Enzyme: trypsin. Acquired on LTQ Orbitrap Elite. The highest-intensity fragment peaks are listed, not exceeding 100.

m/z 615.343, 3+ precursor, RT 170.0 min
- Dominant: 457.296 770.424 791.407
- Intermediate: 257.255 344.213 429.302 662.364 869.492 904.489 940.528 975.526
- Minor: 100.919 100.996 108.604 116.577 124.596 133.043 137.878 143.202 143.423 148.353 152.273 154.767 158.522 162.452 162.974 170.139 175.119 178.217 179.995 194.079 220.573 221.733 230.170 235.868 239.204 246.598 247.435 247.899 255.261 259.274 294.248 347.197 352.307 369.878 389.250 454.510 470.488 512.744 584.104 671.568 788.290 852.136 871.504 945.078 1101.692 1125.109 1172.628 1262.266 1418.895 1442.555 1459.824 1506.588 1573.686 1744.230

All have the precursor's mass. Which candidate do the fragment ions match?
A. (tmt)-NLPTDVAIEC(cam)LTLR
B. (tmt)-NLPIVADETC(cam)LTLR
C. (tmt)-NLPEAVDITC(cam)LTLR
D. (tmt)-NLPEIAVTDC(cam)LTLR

A ((tmt)-NLPTDVAIEC(cam)LTLR).

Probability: 99%
Fragment ions: immonium C(cam) = 133.043; y1+ = 175.119; intact tag = 230.170; b1+ = 344.213; y3+ = 389.250; a2+ = 429.302; b2+ = 457.296; y5+ = 662.364; b5+ = 770.424; y6+ = 791.407; b6+ = 869.492; y7+ = 904.489; b7+ = 940.528; y8+ = 975.526